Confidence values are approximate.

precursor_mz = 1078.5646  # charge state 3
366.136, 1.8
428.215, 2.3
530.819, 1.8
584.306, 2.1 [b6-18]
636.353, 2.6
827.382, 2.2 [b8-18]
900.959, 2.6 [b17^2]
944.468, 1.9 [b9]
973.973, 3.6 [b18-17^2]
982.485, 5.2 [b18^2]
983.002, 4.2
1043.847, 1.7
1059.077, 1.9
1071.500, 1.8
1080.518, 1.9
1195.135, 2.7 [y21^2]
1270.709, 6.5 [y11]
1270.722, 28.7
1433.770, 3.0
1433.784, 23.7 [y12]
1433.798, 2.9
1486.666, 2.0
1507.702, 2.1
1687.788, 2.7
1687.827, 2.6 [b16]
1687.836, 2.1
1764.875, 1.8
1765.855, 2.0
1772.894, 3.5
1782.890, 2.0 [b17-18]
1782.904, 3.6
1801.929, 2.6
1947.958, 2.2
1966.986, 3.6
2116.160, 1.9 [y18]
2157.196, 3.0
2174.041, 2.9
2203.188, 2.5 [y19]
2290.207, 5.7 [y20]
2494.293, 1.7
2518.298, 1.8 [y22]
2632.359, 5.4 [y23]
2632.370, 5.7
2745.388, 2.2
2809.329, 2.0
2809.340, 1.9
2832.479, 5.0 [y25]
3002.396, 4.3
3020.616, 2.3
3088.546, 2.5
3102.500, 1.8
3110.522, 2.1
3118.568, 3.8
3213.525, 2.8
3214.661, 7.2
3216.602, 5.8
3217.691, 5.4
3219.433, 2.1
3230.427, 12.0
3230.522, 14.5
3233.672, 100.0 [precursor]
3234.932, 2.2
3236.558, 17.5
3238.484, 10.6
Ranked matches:
  SSNLSINEVSSKPENTIYPNPFTNILNIK (90%)
Formula: C143H229N37O48
Precursor error: +3.2 ppm
Share of listed intensity explained: 47%
Bond coverage: 10 of 28
Protein match: T9SS C-terminal target domain-containing protein (D1632_04240, A0A3M7LG79)
Species: Chryseobacterium nematophagum
Precursor neutral mass: 3232.672 Da
Residues whose order the peaks leave open: S1-L4, S5-I6, K12-T16, P19-K29

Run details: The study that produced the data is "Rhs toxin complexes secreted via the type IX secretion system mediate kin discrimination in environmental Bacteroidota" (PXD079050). Organism(s): Chryseobacterium nematophagum. Protease for the digest: trypsin. The peptides were measured on timsTOF HT.